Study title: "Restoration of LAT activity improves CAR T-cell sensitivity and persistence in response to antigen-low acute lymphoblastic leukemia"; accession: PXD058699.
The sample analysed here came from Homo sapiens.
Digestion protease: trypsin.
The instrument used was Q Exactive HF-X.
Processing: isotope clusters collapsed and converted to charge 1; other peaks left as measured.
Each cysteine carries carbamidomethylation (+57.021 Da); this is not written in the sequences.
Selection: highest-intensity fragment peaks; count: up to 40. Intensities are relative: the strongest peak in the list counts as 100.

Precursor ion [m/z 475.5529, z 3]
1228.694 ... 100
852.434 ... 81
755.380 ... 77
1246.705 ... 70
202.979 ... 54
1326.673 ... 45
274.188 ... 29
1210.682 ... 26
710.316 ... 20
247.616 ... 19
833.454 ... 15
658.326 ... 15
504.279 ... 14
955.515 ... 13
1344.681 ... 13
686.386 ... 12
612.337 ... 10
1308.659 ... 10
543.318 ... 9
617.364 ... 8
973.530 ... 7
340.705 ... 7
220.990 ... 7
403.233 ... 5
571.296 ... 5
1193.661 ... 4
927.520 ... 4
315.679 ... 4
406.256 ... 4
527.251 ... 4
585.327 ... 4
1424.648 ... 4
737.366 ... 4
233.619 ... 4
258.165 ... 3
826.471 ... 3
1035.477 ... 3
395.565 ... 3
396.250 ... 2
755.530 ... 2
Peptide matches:
  RRT(ph)FS(ph)LTEVR (prob. 0.99)
Modifications: phosphorylation on T3 and phosphorylation on S5
Chemical formula: C54H95N19O22P2
Precursor mass error: -0.4 ppm
Matched intensity: 20%
Source protein: Chromosome-associated kinesin KIF4A (KIF4A, O95239)
Position in protein: 797-806
Organism: Homo sapiens
Observed mass: 1423.637 Da
Ions assigned:
247.616 → b3++
274.188 → y2
396.250 → b3-H3PO4
403.233 → y3
504.279 → y4
527.251 → b8-H3PO4++
543.318 → b4-H3PO4
617.364 → y5
686.386 → y6-H3PO4
710.316 → b5-H3PO4
833.454 → y7-H3PO4
1424.648 → p